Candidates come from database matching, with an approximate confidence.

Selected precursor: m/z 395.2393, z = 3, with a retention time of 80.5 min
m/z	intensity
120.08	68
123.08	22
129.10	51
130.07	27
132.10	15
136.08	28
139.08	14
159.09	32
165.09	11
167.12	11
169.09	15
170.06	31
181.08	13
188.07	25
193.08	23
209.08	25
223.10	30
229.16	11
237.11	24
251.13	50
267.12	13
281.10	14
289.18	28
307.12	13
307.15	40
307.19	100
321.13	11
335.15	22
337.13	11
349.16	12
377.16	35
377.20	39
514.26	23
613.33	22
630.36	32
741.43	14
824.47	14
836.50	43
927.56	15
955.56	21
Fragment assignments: y1 at 132.10, y2 at 229.16, b4 at 514.26, b5 at 613.33, b6 at 741.43, b7-H2O at 836.50, a8 at 927.56, b8 at 955.56
Rank 1: REVEVKLTPL, probability 0.90
Elemental formula: C53H94N14O16
Precursor mass error: -1.0 ppm
Share of listed intensity explained: 16%
Bonds covered: 5 of 9
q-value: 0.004
Protein match: Delta(14)-sterol reductase LBR (LBR, Q14739)
Location: 111-120
Neutral mass: 1182.696 Da
Residues the ladder does not order: R1-E4, L7-T8

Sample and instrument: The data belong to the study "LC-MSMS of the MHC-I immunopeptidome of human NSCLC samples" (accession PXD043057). The sample was taken from Homo sapiens. Sample conditions: material: lung tumor tissue; clinical group: non-small cell lung carcinoma; extract: MHC class I immunoprecipitation (W6/32), eluted peptides. These peptides were analyzed without prior protease digestion. Measured on orbitrap.